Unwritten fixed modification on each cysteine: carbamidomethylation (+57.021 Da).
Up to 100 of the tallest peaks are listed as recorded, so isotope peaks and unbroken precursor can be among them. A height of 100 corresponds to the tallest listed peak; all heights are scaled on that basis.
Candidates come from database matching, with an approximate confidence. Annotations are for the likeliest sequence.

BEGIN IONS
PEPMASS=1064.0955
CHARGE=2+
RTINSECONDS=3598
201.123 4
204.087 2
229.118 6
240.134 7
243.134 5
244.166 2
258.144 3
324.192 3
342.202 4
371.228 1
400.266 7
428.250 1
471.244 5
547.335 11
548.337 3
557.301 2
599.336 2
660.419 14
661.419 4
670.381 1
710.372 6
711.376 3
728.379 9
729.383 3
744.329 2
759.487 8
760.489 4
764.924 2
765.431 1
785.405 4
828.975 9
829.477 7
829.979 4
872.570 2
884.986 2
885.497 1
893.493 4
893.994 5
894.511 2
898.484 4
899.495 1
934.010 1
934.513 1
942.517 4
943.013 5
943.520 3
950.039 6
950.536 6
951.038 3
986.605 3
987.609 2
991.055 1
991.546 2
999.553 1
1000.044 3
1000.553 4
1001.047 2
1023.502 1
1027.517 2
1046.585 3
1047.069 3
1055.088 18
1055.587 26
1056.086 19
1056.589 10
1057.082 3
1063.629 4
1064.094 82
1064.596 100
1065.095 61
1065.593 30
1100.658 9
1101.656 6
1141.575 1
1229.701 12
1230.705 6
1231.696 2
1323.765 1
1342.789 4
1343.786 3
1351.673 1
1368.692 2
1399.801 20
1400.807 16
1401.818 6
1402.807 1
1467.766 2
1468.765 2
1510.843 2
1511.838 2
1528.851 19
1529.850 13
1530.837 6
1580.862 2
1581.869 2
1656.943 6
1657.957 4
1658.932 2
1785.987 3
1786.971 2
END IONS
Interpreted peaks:
y2: 244.166
y3: 400.266
y4: 547.335
y5: 660.419
y6: 759.487
y7: 872.570
y8: 986.605
y9: 1100.658
y10: 1229.701
y11: 1342.789
y12: 1399.801
y13: 1528.851
y13++: 764.924
y14: 1656.943
y14++: 828.975
y15: 1785.987
y15++: 893.493
y16++: 950.039
b2: 229.118
b3: 342.202
b4: 471.244
b5: 599.336
b6: 728.379
b7: 785.405
b8: 898.484
b9: 1027.517
b10: 1141.575
b12: 1368.692
b13: 1467.766
b14: 1580.862
b16++: 942.517
y13-H2O: 1510.843
y15-NH3++: 884.986
b3-H2O: 324.192
b6-H2O: 710.372
b12-NH3: 1351.673
b16-NH3++: 934.010
a2: 201.123
parent-H2O++: 1055.088
parent-NH3++: 1055.587
parent++: 1064.094
internal EK-H2O: 240.134
internal LE: 243.134
internal EK: 258.144
internal LEK: 371.228
internal KEGL: 428.250
y4 isotope: 548.337
y5 isotope: 661.419
b6-H2O isotope: 711.376
b6 isotope: 729.383
y6 isotope: 760.489
y13++ isotope: 765.431
y14++ isotope: 829.477
y14++ 2nd isotope: 829.979
y15++ isotope: 893.994
b8 isotope: 899.495
b16-NH3++ isotope: 934.513
b16++ isotope: 943.013
b16++ 2nd isotope: 943.520
y16++ isotope: 950.536
y16++ 2nd isotope: 951.038
y8 isotope: 987.609
parent-NH3++ isotope: 1056.086
parent-NH3++ 2nd isotope: 1056.589
parent-NH3++ 3rd isotope: 1057.082
parent++ isotope: 1064.596
parent++ 2nd isotope: 1065.095
parent++ 3rd isotope: 1065.593
y9 isotope: 1101.656
y10 isotope: 1230.705
y11 isotope: 1343.786
y12 isotope: 1400.807
y12 2nd isotope: 1401.818
b13 isotope: 1468.765
y13-H2O isotope: 1511.838
y13 isotope: 1529.850
b14 isotope: 1581.869
y14 isotope: 1657.957
Ranking:
* EVLEKEGLENNIVIFRPK | 99%
Modified residues: none
Precursor error: +1.4 ppm
Protein's organism: Nasonia vitripennis

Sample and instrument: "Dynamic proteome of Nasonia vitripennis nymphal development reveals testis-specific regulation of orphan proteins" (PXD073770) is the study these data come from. The material is from Nasonia vitripennis. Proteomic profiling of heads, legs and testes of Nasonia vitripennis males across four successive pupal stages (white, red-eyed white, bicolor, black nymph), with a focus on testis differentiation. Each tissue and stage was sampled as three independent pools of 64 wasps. The peptides come from proteins digested with trypsin. Acquisition was done on Q Exactive HF.